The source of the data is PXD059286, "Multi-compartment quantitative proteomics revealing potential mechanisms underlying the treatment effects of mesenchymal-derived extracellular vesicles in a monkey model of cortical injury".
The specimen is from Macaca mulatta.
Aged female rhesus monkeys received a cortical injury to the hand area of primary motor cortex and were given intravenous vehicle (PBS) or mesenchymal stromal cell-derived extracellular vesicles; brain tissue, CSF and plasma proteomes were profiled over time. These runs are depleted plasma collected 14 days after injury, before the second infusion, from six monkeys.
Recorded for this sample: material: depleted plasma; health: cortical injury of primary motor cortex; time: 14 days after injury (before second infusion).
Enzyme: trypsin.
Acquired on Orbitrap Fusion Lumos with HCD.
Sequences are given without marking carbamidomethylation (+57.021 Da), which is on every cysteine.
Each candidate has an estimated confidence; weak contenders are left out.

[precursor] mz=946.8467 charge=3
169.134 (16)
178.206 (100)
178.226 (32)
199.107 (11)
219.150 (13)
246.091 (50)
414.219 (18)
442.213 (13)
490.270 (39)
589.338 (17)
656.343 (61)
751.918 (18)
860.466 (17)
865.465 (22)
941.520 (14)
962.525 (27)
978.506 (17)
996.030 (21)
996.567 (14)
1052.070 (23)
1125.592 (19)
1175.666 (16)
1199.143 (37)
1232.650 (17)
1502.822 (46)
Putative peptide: VFKDVFLEMNIPYSVVRGEQVQLK (confidence 0.60); or other (confidence 0.40)
Observed mass: 2837.518 Da
Labelled peaks: 219.150 is a2, 490.270 is b4, 589.338 is b5, 751.918 is y13^2, 1052.070 is y18^2, 1125.592 is y19^2, 1232.650 is y21^2, 1502.822 is y13